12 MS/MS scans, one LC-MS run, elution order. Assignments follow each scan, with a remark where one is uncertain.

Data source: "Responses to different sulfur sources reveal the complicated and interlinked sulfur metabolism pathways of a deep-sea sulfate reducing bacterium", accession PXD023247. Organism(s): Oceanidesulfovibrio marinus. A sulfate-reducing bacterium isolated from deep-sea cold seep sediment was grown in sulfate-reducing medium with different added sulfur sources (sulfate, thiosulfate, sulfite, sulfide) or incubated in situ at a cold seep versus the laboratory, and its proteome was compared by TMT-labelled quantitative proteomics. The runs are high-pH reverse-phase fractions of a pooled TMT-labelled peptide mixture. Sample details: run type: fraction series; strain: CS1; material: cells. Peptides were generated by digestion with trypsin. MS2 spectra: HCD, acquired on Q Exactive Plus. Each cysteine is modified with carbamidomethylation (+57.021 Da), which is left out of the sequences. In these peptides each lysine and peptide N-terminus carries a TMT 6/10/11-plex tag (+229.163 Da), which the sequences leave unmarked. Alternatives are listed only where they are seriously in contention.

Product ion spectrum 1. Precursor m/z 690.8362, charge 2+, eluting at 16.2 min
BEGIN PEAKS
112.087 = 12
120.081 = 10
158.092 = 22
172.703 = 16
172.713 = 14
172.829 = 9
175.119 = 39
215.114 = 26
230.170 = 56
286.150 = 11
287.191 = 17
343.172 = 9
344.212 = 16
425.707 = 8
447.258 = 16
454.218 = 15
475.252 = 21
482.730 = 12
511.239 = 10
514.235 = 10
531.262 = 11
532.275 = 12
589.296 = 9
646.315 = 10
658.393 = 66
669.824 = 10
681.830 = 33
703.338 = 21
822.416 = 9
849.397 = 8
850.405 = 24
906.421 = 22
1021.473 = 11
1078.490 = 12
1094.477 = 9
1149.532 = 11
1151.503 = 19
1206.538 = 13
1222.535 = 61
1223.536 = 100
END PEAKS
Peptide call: HPHEM(ox)SGGQR (0.50)
Marked peaks: 175.12: y1; 482.73: b6 2+; 1021.47: b7; 511.24: b7 2+; 1078.49: b8; 1206.54: b9; 158.09: y1-NH3; 286.15: y2-NH3; 343.17: y3-NH3; 681.83: prec-H2O 2+; 112.09: immonium R-NH3; 230.17: cleaved tag

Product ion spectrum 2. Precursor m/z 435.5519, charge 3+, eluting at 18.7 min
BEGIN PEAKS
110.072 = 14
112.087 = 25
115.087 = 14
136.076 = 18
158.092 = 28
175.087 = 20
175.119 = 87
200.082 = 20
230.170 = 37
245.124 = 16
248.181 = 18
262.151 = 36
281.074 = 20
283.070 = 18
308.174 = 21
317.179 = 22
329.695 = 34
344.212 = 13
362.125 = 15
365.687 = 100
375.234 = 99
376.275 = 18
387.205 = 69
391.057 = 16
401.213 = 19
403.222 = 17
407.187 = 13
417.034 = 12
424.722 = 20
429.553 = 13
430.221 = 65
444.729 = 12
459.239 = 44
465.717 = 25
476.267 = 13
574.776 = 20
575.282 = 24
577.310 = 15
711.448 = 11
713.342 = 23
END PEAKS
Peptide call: none found

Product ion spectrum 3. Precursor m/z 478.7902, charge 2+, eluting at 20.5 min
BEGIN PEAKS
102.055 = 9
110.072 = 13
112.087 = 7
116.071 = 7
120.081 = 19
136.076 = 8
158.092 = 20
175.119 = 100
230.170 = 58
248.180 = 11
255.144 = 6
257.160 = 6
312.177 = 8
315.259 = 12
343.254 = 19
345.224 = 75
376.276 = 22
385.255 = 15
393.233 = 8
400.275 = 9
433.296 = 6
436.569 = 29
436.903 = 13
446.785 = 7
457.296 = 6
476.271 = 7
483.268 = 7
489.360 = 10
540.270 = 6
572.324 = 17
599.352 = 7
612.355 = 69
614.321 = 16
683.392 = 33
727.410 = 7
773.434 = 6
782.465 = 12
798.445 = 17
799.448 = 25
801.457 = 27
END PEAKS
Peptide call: LGPDAVR (0.55)
Marked peaks: 175.12: y1; 345.22: y3; 614.32: y6; 343.25: b1; 400.28: b2; 612.36: b4; 683.39: b5; 782.47: b6; 158.09: y1-NH3; 257.16: y2-NH3; 315.26: a1; 112.09: immonium R-NH3; 230.17: cleaved tag

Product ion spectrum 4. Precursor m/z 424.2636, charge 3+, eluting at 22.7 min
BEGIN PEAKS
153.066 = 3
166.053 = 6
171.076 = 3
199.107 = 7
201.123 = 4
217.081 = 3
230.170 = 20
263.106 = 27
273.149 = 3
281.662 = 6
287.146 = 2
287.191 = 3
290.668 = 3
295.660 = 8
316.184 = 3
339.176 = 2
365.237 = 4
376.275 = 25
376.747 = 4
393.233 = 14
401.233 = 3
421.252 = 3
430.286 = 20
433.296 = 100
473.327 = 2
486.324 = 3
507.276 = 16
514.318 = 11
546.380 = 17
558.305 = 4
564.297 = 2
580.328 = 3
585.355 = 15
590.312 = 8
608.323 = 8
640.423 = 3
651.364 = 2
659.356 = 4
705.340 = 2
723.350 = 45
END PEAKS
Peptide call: QTLPGGRRR selected as M+1 (0.25)
Marked peaks: 230.17: cleaved tag

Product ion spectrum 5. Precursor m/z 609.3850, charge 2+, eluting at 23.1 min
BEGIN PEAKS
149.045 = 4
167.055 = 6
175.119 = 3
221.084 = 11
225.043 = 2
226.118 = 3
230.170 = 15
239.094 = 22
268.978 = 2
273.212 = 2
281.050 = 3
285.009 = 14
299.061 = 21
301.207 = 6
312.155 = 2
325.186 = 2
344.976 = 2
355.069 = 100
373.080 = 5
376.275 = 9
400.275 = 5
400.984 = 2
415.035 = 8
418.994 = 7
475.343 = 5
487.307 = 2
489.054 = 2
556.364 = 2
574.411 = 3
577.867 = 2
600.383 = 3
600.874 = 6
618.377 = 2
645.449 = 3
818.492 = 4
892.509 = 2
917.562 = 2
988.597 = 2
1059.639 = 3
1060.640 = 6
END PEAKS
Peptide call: no reliable match

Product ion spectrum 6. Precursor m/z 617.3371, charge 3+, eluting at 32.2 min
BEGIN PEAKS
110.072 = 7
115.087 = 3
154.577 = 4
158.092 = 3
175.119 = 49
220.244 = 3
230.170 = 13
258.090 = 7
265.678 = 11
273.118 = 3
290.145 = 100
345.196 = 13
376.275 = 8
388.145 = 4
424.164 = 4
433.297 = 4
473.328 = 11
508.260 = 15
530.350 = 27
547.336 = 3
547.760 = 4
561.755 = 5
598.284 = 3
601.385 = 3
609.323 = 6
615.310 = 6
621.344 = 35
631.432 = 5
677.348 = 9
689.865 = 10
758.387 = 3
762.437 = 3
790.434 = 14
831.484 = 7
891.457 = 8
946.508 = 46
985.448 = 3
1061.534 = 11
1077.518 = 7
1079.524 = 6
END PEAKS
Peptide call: SLSCIPCTTAPGK (0.90)
Backbone bonds with an ion: 6 of 12 | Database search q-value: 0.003 | Stretches of unproven order: S1-C4, P6-T9
Marked peaks: 376.28: y1; 433.30: y2; 530.35: y3; 265.68: y3 2+; 601.39: y4; 677.35: b4; 790.43: b5; 762.44: a5; 230.17: cleaved tag
Probably mixed in: DYLPLDDR, 2+, precursor 618.33. Ions: 175.12: y1; 290.15: y2; 508.26: b2; 615.31: y5; 621.34: b3; 831.48: b5; 891.46: y7; 946.51: b6; 1061.53: b7

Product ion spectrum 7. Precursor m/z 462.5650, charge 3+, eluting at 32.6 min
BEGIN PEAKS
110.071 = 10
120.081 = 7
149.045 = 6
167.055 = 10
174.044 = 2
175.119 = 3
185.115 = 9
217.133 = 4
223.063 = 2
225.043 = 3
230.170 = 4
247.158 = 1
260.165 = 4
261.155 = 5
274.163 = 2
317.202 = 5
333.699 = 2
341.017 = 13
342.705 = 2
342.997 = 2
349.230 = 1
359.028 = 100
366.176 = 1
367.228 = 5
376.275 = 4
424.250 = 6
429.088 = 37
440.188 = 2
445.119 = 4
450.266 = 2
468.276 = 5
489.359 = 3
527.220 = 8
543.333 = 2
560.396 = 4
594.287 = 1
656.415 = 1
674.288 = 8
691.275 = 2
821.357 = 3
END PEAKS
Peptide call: no confident match

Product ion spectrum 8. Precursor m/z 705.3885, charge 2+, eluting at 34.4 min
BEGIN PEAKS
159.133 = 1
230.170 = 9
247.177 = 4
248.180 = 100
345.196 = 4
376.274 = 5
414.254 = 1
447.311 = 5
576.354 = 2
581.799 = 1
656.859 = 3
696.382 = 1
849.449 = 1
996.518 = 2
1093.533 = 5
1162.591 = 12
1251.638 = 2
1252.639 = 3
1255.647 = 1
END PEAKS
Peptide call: DSLMASEAK (0.80)
Marked peaks: 376.27: y1; 447.31: y2; 576.35: y3; 345.20: b1; 696.38: prec-H2O 2+; 230.17: cleaved tag

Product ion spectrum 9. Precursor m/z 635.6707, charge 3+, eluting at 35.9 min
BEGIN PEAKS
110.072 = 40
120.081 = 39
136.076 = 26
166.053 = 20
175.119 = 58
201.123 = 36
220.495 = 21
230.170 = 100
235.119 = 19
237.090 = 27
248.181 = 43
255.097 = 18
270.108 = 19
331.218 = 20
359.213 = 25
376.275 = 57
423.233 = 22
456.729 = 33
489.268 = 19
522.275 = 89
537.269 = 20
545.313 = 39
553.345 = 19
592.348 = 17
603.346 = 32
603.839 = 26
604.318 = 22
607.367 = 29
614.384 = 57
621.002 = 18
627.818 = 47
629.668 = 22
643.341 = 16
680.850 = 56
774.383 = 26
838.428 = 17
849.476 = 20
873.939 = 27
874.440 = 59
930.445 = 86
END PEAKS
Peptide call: no peptide assigned

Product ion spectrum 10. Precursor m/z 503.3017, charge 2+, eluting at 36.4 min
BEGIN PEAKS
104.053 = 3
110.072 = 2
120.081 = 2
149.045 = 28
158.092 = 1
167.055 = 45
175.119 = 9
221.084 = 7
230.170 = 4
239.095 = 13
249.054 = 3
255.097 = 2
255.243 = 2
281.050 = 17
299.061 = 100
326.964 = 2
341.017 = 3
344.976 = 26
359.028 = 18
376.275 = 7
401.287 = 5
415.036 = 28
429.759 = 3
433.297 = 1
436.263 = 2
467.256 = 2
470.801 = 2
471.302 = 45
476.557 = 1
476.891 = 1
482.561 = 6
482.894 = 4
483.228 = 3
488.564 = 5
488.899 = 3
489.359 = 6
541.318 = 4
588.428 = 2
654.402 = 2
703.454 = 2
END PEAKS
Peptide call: not identified

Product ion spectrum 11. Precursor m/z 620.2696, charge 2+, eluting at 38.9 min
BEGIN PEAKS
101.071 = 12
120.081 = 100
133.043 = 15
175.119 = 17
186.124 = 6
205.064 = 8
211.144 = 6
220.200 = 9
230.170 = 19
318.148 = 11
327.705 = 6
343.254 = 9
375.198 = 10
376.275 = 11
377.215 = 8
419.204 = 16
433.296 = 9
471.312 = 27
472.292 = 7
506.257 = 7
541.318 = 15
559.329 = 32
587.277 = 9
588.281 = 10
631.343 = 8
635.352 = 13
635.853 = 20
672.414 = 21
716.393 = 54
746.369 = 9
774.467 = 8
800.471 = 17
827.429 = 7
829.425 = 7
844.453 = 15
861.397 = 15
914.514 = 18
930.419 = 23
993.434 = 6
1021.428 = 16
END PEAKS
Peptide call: none found
Some peaks fit a peptide that may have been co-isolated: ELSLQNVQPLETTR, 3+, precursor 619.68. Ions: 175.12: y1; 377.22: y3; 506.26: y4; 559.33: b3; 672.41: b4; 716.39: y6; 800.47: b5; 844.45: y7; 914.51: b6

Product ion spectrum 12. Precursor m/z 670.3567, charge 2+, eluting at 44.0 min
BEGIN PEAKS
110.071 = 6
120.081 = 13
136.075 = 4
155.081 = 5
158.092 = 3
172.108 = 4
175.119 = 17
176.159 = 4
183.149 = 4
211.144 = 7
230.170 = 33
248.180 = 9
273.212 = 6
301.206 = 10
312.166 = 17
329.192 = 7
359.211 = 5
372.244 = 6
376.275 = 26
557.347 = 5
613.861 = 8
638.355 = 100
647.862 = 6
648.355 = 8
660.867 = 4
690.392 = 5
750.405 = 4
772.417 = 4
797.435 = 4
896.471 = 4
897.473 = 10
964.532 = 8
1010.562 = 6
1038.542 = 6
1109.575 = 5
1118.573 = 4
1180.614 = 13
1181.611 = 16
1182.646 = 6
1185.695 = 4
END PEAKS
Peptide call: EWINFVM(ox)R (0.55)
Marked peaks: 175.12: y1; 359.21: b1; 772.42: b4; 158.09: y1-NH3; 638.36: prec-CH4SO 2+; 120.08: immonium F; 230.17: cleaved tag
Probably mixed in: AAFETFLPGR, 2+, precursor 669.37. Ions: 329.19: y3; 372.24: b2; 648.36: b4; 690.39: y6; 896.47: b6